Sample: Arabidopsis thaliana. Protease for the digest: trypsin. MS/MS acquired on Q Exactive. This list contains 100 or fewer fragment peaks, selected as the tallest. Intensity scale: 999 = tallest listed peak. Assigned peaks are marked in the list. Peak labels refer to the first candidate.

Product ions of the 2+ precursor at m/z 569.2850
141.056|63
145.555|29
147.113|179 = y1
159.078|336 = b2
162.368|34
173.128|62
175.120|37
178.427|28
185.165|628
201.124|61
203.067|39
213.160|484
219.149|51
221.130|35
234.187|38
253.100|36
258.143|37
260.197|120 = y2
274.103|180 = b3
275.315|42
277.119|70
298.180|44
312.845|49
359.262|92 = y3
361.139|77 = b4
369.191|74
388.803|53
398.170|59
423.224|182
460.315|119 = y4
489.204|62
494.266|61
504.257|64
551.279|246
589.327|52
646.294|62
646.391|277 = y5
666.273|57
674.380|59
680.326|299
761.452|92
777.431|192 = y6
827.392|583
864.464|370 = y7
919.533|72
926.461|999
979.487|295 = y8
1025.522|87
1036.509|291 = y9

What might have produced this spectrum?
TGDSMWTVLK
ID confidence: 99%
Probably mixed in: IVVFEGAFEK [z=2] - 213.160 b2; 423.224 y3; 551.279 y5; 680.326 y6; 827.392 y7; 926.461 y8; 1025.522 y9